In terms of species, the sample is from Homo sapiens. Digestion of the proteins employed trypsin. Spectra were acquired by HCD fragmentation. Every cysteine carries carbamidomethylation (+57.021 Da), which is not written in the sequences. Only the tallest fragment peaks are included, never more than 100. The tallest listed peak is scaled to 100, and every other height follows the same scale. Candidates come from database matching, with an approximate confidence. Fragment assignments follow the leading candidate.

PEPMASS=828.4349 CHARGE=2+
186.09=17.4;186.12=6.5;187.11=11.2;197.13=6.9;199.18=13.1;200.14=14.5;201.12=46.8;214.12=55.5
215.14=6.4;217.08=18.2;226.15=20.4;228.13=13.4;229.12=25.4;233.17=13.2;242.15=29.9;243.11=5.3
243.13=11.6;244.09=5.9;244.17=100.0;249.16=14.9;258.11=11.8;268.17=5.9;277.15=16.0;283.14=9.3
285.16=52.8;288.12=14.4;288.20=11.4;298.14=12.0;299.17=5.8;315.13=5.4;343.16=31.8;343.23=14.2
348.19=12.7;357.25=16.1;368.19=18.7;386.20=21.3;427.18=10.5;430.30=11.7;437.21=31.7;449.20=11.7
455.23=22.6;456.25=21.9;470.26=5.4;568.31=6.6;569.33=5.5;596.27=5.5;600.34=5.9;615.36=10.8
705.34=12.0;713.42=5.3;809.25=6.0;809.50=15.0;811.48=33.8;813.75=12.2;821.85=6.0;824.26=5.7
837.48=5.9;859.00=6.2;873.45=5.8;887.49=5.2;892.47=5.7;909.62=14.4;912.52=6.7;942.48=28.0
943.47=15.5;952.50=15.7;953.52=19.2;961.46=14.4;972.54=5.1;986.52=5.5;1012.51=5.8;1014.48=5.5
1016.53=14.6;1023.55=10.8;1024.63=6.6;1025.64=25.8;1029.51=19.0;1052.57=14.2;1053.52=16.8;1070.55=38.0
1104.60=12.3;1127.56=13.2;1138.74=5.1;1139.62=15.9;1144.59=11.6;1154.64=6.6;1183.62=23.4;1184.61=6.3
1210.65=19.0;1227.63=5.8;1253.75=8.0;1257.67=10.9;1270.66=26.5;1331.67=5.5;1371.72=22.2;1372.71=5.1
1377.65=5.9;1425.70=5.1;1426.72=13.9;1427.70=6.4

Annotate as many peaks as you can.
244.17 is y(2) +PK, 343.23 is y(3) +V, 600.34 is y(5) +QE, 713.42 is y(6) +L, 942.48 is y(8) +ND, 1070.55 is y(9) +Q, 1183.62 is y(10) +L, 1270.66 is y(11) +S, 1371.72 is y(12) +T, 214.12 is b(2) +[Carbamyl]-GL, 285.16 is b(3) +A, 386.20 is b(4) +T, 1184.61 is b(11), 226.15 is y(2)-18, 1053.52 is y(9)-17, 1425.70 is y(13)-17, 368.19 is b(4)-18, 455.23 is b(5)-18, 568.31 is b(6)-18, 186.12 is a(2), 343.16 is internal-NDL, 470.26 is internal-LQEV

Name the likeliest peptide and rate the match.
[Carbamyl]-GLATSLQNDLQEVPK, 99%